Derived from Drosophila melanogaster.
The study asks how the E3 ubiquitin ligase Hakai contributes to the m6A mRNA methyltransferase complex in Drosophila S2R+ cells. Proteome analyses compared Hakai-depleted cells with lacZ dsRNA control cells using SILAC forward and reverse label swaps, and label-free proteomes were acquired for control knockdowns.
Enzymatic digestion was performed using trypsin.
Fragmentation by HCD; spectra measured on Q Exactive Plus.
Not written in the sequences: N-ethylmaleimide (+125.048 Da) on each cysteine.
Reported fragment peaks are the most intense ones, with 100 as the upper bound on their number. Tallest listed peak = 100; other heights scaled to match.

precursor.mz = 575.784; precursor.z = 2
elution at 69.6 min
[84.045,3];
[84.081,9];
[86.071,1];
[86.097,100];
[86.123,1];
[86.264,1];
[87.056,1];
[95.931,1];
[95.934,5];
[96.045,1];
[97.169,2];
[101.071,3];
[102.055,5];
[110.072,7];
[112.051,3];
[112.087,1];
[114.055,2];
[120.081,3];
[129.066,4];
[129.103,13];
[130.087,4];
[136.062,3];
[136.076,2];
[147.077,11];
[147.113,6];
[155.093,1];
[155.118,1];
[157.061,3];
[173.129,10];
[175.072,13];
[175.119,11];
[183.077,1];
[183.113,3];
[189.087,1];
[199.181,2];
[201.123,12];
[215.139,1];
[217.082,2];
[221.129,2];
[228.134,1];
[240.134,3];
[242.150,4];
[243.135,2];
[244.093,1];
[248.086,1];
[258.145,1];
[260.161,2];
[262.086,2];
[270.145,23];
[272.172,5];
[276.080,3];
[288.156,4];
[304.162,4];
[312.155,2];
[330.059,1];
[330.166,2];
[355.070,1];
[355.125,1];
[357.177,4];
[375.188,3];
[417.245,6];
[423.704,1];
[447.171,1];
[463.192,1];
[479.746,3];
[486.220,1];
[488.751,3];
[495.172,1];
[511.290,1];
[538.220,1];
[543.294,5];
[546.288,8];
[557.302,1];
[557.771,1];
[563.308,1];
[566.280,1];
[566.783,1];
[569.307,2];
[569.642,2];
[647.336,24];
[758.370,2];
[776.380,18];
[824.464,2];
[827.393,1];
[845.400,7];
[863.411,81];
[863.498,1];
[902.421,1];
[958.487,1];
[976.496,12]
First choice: SSISETELER (high, 99%)
Chemical formula: C46H79N13O21
Theoretical neutral mass: 1149.5513 Da
Cleavages seen: 8 of 9
Measured neutral mass: 1149.553 Da
Matched peaks: 175.119 = y1, 304.162 = y2, 417.245 = y3, 546.288 = y4, 647.336 = y5, 776.380 = y6, 863.411 = y7, 976.496 = y8, 488.751 = y8(2+), 175.072 = b2, 288.156 = b3, 375.188 = b4, 758.370 = y6-18, 845.400 = y7-18, 958.487 = y8-18, 479.746 = y8-18(2+), 157.061 = b2-18, 270.145 = b3-18, 357.177 = b4-18, 486.220 = b5-18, 147.077 = a2, 260.161 = a3, 566.783 = precursor-18(2+), 173.129 = int. SI-28, 183.113 = int. SI-18, 189.087 = int. SE-28, 201.123 = int. SI, 215.139 = int. EL-28, 217.082 = int. SE, 243.135 = int. EL, 312.155 = int. ISE-18, 330.166 = int. ISE, 447.171 = int. SETE, 84.045 = immonium E-18, 86.097 = immonium L/I, 102.055 = immonium E, 112.087 = immonium R-17